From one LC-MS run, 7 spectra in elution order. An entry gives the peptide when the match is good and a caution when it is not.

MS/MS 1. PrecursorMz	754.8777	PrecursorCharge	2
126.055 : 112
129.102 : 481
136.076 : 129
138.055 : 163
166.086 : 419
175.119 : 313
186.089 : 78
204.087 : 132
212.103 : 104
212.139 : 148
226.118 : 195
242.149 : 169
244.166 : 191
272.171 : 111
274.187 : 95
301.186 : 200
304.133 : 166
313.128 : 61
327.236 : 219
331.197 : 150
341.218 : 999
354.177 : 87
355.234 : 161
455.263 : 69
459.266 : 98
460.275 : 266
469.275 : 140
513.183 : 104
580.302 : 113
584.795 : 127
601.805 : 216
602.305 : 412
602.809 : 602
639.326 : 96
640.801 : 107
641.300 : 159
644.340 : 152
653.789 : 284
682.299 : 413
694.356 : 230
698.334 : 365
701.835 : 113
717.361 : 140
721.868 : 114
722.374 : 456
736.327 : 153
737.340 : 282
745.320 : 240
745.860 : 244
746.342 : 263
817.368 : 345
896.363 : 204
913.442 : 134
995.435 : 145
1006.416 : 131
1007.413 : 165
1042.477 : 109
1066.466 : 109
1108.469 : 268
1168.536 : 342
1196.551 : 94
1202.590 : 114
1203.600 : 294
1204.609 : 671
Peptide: LPQQQ(deam)YSGHQPPK, probable; or LPQQ(deam)QYSGHQPPK, unlikely
Fragment ions (best match): y3 at 341.218; y1-H2O at 129.102; y12(2+) at 698.334; b10 at 1168.536; y2 at 244.166; y11-NH3(2+) at 641.300; y4 at 469.275; y8 at 913.442; imm Y at 136.076; y11-H2O(2+) at 640.801; PQQ internal at 354.177

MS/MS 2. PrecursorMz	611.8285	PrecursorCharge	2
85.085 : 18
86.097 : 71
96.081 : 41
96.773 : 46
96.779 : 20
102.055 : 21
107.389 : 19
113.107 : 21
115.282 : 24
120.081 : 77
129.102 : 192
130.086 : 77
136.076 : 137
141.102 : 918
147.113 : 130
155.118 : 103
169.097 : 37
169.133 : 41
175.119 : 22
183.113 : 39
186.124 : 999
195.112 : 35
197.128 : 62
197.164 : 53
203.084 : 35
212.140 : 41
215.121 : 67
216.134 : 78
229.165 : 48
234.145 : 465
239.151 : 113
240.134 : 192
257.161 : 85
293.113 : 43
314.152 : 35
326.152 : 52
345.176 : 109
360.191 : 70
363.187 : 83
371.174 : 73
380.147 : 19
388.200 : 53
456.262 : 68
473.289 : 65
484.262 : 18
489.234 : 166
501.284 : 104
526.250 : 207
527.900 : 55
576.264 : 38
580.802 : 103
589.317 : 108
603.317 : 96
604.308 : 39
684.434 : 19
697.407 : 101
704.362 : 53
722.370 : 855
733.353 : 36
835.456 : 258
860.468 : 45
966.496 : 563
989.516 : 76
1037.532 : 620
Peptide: (cam)-KAMLPVYESK, likely; or K(cam)AMLPVYESK, unlikely
Fragment ions (best match): b1 at 186.124; y6 at 722.370; y9 at 1037.532; y8 at 966.496; y2 at 234.145; y7 at 835.456; y4 at 526.250; y1-H2O at 129.102; b2-NH3 at 240.134; PVYE internal at 489.234; imm Y at 136.076; y1 at 147.113; b2-H2O at 239.151; y3-H2O at 345.176; b4 at 501.284; b6 at 697.407; prec-NH3(2+) at 603.317; b2 at 257.161; y3 at 363.187; y2-H2O at 216.134; y1-NH3 at 130.086; b8 at 989.516; b3-NH3 at 371.174; imm L/I at 86.097; PVY internal at 360.191; a4 at 473.289; PV internal at 197.128; y6-H2O at 704.362; b3 at 388.200; a2 at 229.165; b7 at 860.468; YE internal at 293.113; PV-CO internal at 169.133; PVYES internal at 576.264; AM internal at 203.084; imm E at 102.055; YES internal at 380.147; b4-NH3 at 484.262

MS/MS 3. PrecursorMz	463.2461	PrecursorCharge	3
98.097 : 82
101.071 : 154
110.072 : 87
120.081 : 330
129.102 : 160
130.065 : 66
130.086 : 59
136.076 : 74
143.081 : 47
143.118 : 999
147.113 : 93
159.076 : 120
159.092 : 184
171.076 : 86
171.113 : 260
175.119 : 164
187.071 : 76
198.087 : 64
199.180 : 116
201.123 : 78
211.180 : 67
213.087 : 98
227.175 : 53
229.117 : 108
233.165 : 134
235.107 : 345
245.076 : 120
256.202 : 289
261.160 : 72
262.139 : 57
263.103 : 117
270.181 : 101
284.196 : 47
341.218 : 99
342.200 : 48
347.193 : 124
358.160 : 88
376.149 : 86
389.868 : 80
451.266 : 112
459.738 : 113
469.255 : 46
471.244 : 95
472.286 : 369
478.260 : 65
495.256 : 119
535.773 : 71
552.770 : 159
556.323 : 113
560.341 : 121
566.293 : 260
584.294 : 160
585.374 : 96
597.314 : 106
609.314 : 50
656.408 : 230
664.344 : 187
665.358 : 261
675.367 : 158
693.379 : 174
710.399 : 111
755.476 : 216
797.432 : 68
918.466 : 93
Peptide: (cam)-LLDAGWDGLKDK, probable
Fragment ions: a1 at 143.118; a2 at 256.202; b1 at 171.113; imm W at 159.092; y1-H2O at 129.102; y10(2+) at 552.770; y6 at 675.367; y5 at 560.341; y9(2+) at 495.256; y8(2+) at 459.738; y8 at 918.466; y1 at 147.113; y1-NH3 at 130.086; y2 at 262.139; y11(2+) at 609.314; b2 at 284.196

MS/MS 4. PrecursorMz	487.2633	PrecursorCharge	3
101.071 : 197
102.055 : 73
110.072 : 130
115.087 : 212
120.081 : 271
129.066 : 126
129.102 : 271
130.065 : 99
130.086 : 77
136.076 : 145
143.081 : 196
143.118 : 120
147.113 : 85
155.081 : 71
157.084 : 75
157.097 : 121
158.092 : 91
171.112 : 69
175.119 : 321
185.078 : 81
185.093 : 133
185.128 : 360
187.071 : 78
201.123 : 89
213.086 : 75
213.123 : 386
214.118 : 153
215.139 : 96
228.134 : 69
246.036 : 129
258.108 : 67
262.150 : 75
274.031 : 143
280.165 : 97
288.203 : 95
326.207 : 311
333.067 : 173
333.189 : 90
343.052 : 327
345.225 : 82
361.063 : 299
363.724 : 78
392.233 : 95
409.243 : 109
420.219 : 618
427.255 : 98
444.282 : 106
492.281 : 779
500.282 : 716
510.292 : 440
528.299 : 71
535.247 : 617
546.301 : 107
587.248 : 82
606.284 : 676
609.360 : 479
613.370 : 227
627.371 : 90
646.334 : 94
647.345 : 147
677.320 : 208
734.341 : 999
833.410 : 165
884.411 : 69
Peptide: (+26)-SVITTVVGAADSASR, likely
Fragment ions: y8 at 734.341; y6 at 606.284; y4 at 420.219; y5 at 535.247; b6-H2O at 609.360; b5-H2O at 510.292; b2 at 213.123; a2 at 185.128; y1 at 175.119; b3 at 326.207; VG-CO internal at 129.102; AA-CO internal at 115.087; y7 at 677.320; GA-CO internal at 101.071; AA internal at 143.081; y9 at 833.410; GA internal at 129.066; VG internal at 157.097; b4-H2O at 409.243; b4 at 427.255; IT internal at 215.139; y1-NH3 at 158.092; y3 at 333.189; b6 at 627.371; TV internal at 201.123; AD internal at 187.071; y2 at 262.150; b5 at 528.299; VGA internal at 228.134; AAD internal at 258.108

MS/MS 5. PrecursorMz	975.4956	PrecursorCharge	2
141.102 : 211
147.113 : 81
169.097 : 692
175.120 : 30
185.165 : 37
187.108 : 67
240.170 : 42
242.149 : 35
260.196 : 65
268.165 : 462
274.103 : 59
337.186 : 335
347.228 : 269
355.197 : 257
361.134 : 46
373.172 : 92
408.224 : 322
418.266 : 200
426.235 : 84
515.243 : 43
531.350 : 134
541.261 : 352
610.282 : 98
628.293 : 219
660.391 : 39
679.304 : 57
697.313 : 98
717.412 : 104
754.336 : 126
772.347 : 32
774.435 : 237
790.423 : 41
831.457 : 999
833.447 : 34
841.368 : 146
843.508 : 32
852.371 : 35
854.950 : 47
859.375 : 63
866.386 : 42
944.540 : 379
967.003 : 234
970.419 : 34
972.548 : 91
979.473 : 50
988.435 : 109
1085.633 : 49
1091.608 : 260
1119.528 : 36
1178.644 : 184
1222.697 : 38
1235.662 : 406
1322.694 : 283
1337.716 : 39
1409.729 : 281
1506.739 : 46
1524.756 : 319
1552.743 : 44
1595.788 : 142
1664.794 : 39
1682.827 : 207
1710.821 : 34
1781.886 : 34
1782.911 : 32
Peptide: (+26)-AAVSADSSGSFIGGGELASLK, probable
Fragment ions: y9 at 831.457; b2 at 169.097; b3 at 268.165; y13 at 1235.662; y10 at 944.540; b6 at 541.261; b4-H2O at 337.186; b5-H2O at 408.224; y16 at 1524.756; y14 at 1322.694; y15 at 1409.729; y3 at 347.228; y11 at 1091.608; b4 at 355.197; y8 at 774.435; b7 at 628.293; a2 at 141.102; y18 at 1682.827; y4 at 418.266; y12 at 1178.644; b10-H2O at 841.368; y17 at 1595.788; y5 at 531.350; b9-H2O at 754.336; b11-H2O at 988.435; y7 at 717.412; b7-H2O at 610.282; b8-H2O at 697.313; VSAD internal at 373.172; b5 at 426.235; y1 at 147.113; VS internal at 187.108; y2 at 260.196; b10 at 859.375; SAD internal at 274.103; y16-H2O at 1506.739; SADS internal at 361.134; a3 at 240.170; y6 at 660.391; b12 at 1119.528; y19 at 1781.886; b9 at 772.347

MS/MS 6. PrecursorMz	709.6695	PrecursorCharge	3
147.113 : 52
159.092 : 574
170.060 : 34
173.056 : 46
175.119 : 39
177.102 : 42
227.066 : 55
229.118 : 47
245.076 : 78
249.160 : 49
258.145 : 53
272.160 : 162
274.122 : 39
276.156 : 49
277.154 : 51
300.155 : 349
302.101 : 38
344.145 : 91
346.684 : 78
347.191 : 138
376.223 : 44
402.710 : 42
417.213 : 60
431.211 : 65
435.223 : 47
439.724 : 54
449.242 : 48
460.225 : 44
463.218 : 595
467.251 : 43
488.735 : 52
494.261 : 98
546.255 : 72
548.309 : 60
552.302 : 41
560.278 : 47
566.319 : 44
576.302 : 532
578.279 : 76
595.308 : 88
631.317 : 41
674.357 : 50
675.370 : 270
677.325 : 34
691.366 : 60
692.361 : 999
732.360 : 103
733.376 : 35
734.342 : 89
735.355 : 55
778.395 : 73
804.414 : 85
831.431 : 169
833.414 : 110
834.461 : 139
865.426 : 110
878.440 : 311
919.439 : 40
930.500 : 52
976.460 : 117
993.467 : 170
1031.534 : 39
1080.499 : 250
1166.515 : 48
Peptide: (cam)-IEYIVEDGASDWPTFAEK, likely
Fragment ions: y6 at 692.361; b3 at 463.218; imm W at 159.092; b4 at 576.302; b2 at 300.155; y7 at 878.440; b5 at 675.370; y9 at 1080.499; y8 at 993.467; a2 at 272.160; y3 at 347.191; b8 at 976.460; y4 at 494.261; VED internal at 344.145; y5 at 595.308; b6 at 804.414; ED internal at 245.076; y6(2+) at 346.684; y5-NH3 at 578.279; PTFAE internal at 546.255; y7-NH3(2+) at 431.211; PTFA internal at 417.213; a4 at 548.309; ED-H2O internal at 227.066; y7(2+) at 439.724; y2-H2O at 258.145; y1 at 147.113; YI internal at 277.154; y6-H2O at 674.357; y2 at 276.156; YI-CO internal at 249.160; VE internal at 229.118; a3 at 435.223; DG internal at 173.056; YIV internal at 376.223; b7 at 919.439

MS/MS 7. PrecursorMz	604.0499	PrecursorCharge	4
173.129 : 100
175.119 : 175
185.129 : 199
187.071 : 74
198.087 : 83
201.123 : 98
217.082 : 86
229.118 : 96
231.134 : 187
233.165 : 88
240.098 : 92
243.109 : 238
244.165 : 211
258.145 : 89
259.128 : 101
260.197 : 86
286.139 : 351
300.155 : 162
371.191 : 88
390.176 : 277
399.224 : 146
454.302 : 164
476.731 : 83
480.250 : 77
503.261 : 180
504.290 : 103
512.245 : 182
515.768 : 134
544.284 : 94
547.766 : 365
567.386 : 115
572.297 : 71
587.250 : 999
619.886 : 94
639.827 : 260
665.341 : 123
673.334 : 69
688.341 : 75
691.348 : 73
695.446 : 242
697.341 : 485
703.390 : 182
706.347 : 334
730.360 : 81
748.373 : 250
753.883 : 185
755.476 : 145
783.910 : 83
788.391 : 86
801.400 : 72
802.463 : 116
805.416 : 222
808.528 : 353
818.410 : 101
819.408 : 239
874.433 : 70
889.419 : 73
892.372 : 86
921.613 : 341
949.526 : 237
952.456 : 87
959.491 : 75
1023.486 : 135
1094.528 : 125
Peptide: (cam)-GQFISTSEIDALAAM(ox)VSDSNKR, likely
Fragment ions: y13(2+) at 697.341; y10(2+) at 547.766; y6 at 706.347; b3 at 390.176; y12(2+) at 639.827; b2 at 243.109; y7 at 805.416; y14(2+) at 753.883; y9(2+) at 512.245; b4 at 503.261; y1 at 175.119; IDA internal at 300.155; y9 at 1023.486; y10-CH4SO(2+) at 515.768; y10 at 1094.528; y13-CH4SO(2+) at 665.341; y4 at 504.290; y15(2+) at 818.410; DALA internal at 371.191; y8 at 952.456; y7-NH3 at 788.391; y8(2+) at 476.731; y9-CH4SO(2+) at 480.250; y9-CH4SO at 959.491; y6-H2O at 688.341; b6 at 691.348; b6-H2O at 673.334

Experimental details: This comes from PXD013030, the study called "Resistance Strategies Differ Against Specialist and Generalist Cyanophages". Experimental condition: organism: Synechococcus; treatment: cyanophage infection. The protease here was trypsin. The instrument was Q Exactive, and the fragmentation method was HCD.